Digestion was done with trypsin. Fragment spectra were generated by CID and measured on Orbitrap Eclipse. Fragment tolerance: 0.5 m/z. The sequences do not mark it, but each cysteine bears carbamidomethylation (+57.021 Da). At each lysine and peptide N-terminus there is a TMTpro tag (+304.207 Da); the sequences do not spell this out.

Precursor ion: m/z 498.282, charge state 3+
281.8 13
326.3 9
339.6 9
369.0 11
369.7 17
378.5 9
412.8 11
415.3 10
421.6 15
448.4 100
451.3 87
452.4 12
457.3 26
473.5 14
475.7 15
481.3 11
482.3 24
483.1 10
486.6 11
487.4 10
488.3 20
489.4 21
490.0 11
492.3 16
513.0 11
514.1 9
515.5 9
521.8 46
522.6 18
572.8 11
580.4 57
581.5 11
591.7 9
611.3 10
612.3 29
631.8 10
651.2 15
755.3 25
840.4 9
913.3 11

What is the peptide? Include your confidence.
WTYSAEK (prob. 0.95)

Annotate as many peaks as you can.
448.4 → b5-H2O++
451.3 → y1 or y5++
580.4 → y2
521.8 → b6++
457.3 → b5++
755.3 → b3
369.7 → y4++
492.3 → prec-H2O+++
421.6 → b4++
651.2 → y3
913.3 → b5
412.8 → b4-H2O++
581.5 → y2 iso1
326.3 → y3++

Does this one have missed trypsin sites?
None were missed.

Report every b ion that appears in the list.
b3, b4, b5 and b6.

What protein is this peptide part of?
FGGY carbohydrate kinase domain-containing protein (Fggy, A2AJL3), residues 195 to 201.